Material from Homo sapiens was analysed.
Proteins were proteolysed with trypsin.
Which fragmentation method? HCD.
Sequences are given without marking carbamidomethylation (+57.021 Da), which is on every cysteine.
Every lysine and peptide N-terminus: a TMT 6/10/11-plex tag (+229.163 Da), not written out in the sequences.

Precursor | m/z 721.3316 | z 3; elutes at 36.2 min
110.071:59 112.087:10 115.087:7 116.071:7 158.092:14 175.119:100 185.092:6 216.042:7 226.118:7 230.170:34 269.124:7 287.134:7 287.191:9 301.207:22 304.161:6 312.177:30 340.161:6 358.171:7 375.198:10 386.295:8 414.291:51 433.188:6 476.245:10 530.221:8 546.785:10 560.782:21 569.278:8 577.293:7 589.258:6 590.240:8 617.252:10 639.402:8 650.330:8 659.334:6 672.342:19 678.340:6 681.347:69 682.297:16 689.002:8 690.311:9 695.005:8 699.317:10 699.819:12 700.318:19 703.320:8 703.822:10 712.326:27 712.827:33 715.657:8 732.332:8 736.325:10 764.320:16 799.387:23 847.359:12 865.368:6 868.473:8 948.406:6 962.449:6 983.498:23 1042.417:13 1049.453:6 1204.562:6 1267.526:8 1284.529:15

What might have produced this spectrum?
ALPQNDDHY(+79.97)VMQEHR - near certain, 99%

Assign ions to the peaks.
- immonium H, 110.07
- immonium R-NH3, 112.09
- y1-NH3, 158.09
- y1, 175.12
- immonium Y(ph), 216.04
- int(PQ), 226.12
- tag ion, 230.17
- b1, 301.21
- y2, 312.18
- int(PQN), 340.16
- a2, 386.30
- b2, 414.29
- b8++, 560.78
- y4, 569.28
- y8++, 590.24
- b4, 639.40
- b9++, 682.30
- y5, 700.32
- parent-NH3+++, 715.66
- y6, 799.39
- b6, 868.47
- b7, 983.50
- y7, 1042.42

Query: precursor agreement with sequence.
Error +5.3 ppm vs. calculated m/z 721.3278.